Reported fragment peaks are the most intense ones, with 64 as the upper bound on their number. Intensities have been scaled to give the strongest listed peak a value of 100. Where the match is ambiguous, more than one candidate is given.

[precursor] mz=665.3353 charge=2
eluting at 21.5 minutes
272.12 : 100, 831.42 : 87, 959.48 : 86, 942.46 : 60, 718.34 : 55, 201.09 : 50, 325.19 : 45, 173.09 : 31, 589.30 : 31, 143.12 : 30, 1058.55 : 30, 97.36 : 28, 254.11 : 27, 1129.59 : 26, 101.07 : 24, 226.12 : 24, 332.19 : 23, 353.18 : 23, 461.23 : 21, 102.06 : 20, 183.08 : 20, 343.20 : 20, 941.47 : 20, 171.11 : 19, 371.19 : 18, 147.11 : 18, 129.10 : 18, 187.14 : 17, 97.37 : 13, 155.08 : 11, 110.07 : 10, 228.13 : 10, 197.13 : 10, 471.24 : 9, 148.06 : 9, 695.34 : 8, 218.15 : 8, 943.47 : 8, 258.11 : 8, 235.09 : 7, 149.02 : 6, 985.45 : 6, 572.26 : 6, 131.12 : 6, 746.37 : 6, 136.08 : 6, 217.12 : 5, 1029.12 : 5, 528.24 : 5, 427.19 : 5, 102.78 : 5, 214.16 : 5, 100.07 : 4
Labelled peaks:
m/z 272.12: b3
m/z 831.42: y7
m/z 959.48: y8
m/z 942.46: y8-NH3
m/z 718.34: y6
m/z 201.09: b2
m/z 173.09: a2
m/z 589.30: y5
m/z 143.12: int(AV-CO)
m/z 1058.55: y9
m/z 254.11: b3-H2O
m/z 1129.59: y10
m/z 101.07: imm. Q
m/z 332.19: y3
m/z 353.18: b4-H2O
m/z 461.23: y4
m/z 102.06: a1
m/z 183.08: b2-H2O
m/z 343.20: a4
m/z 941.47: y8-H2O
m/z 171.11: int(AV)
m/z 371.19: b4
m/z 147.11: y1
m/z 129.10: y1-H2O
m/z 228.13: int(VQ)
m/z 471.24: y8-H2O++
m/z 218.15: y2
m/z 258.11: int(EQ)
m/z 572.26: y5-NH3
Sequence: EAAVQLEQENAK [99%]
Molecular formula: C55H92N16O22; Calculated monoisotopic mass: 1328.6572 Da; Precursor error: -0.9 ppm; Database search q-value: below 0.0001; Species: Paracoccus denitrificans; Observed mass: 1328.656 Da; Stretches of unproven order: E1-A2

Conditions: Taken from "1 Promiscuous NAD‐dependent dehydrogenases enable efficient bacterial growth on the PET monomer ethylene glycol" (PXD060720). Organism(s): Paracoccus denitrificans SD1. Sample conditions: material: cells. Digestion protease: trypsin. Acquired on Orbitrap Exploris 480 with HCD.